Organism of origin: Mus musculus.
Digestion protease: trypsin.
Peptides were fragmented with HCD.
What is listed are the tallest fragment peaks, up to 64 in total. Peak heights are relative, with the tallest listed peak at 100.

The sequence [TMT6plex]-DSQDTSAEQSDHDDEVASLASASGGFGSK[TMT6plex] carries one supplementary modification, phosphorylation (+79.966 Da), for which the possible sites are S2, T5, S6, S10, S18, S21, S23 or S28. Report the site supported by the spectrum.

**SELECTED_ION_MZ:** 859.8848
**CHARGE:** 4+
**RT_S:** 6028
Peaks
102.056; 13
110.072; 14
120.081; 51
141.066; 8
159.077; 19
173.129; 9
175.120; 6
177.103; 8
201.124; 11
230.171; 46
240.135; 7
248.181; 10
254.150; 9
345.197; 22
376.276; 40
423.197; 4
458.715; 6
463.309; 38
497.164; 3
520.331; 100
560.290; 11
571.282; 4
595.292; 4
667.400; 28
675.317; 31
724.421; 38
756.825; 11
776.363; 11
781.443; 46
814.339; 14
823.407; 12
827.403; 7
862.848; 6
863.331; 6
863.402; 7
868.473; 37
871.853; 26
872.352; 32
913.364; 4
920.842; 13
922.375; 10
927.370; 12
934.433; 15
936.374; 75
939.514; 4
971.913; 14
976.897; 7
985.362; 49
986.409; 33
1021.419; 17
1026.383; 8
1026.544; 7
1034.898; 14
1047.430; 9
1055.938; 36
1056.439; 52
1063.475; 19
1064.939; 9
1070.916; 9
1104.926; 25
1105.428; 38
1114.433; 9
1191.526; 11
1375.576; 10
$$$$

S10 carries the modification: [TMT6plex]-DSQDTSAEQS[Phospho]DHDDEVASLASASGGFGSK[TMT6plex]. Localization to S10 is in line with b7 at 934.433, b8 at 1063.475 and b9 at 1191.526; localization to S6 is not. Placement on S10 fits b5 at 776.363, b7 at 934.433 and b8 at 1063.475; placement on T5 does not. The assignment to S10 agrees with b4 at 675.317, b7 at 934.433 and b8 at 1063.475, while the assignment to S2 does not.

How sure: 0.99
Fragment annotation:
520.331: y3
936.374: b15-H3PO4++
120.081: Imm-F
985.362: b15++
230.171: cleaved tag
781.443: y6
376.276: y1
724.421: y5
463.309: y2
1105.428: b18-NH3++
868.473: y7
872.352: b14-H3PO4++ iso1
675.317: b4
667.400: y4
871.853: b14-H3PO4++
1104.926: b18-H2O++
345.197: b1
159.077: SA internal
1063.475: b8
1021.419: b17-H3PO4++
934.433: b7
110.072: Imm-H
1034.898: b16++
814.339: b13-H3PO4++
920.842: b14++
102.056: Imm-E
756.825: b12-H3PO4++
776.363: b5
201.124: SL internal
560.290: b3
1191.526: b9
1375.576: b11-H3PO4
173.129: SL-CO internal
1064.939: b18-H3PO4++
1026.383: b16-NH3++
141.066: SA-H2O internal
1026.544: y9
863.402: b6
863.331: b13++
939.514: y8
497.164: HDDE internal